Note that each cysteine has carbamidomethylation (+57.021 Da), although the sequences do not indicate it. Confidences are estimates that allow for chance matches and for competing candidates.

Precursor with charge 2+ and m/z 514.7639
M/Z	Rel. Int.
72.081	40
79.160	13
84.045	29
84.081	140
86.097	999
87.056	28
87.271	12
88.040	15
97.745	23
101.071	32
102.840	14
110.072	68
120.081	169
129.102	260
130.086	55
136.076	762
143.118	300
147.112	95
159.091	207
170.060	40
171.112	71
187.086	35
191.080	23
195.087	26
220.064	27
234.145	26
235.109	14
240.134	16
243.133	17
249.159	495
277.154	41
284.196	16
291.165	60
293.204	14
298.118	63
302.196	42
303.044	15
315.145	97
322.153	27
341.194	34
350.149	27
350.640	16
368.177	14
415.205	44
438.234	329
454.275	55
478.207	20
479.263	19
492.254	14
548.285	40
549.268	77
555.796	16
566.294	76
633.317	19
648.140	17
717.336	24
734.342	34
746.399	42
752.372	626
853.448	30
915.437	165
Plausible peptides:
1) LYWQFGSK	high
Modified residues: none
Molecular formula: C51H69N11O12
Calculated mass: 1027.5127 Da
Species: Flavobacterium johnsoniae
Observed mass: 1027.513 Da
Residues whose order the peaks leave open: none
Explained peaks: immonium Q-NH3 at 84.045, immonium K-NH3 at 84.081, immonium L/I at 86.097, immonium Q at 101.071, immonium F at 120.081, y1-H2O at 129.102, y1-NH3 at 130.086, immonium Y at 136.076, y1 at 147.112, immonium W at 159.091, y2 at 234.145, a2 at 249.159, b2 at 277.154, y3 at 291.165, internal WQ at 315.145, internal YW-CO at 322.153, internal YW at 350.149, y6-NH3 2+ at 368.177, y4 at 438.234, internal YWQ at 478.207, y5-H2O at 548.285, y5-NH3 at 549.268, y5 at 566.294, y6 at 752.372, y7 at 915.437

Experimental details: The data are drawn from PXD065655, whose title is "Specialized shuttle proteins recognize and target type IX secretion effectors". The sample under study is from Flavobacterium johnsoniae. Conditions of this sample: strain: CJ1827 (streptomycin-resistant derivative of ATCC 17061); material: cell lysate; medium: Casitone Yeast Extract (CYE); extract: anti-GFP co-immunoprecipitation after DSSO cross-linking. The protein sample was treated with trypsin for digestion. Instrument of acquisition: Q Exactive Plus. Fragment m/z values are singly charged equivalents where a charge could be assigned, and as recorded otherwise.